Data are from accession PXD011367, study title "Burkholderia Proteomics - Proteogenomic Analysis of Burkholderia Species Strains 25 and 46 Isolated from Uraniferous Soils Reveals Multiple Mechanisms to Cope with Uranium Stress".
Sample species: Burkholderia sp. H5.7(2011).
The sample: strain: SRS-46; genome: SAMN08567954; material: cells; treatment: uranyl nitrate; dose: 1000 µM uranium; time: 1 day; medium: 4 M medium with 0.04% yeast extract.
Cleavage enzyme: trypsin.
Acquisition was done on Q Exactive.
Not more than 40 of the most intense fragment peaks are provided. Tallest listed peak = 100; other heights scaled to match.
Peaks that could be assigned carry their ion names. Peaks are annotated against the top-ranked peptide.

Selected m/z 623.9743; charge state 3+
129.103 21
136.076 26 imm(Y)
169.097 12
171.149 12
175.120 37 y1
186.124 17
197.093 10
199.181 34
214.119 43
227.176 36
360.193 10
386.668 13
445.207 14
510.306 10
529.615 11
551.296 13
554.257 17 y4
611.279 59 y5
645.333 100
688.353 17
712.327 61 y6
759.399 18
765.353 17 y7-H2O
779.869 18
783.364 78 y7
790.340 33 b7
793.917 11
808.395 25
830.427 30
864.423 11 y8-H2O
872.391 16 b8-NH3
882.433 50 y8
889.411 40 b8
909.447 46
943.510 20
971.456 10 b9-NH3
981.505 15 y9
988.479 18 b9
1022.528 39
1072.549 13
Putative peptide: IQGM[+15.9949]NTEVVVATGYTDR (near certain)
Modifications: oxidation on M4; Chemical formula: C78H128N22O29S; Calculated monoisotopic mass: 1868.8938 Da; Explained intensity: 45%; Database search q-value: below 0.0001; Stretches of unproven order: I1-E7, Y14-D16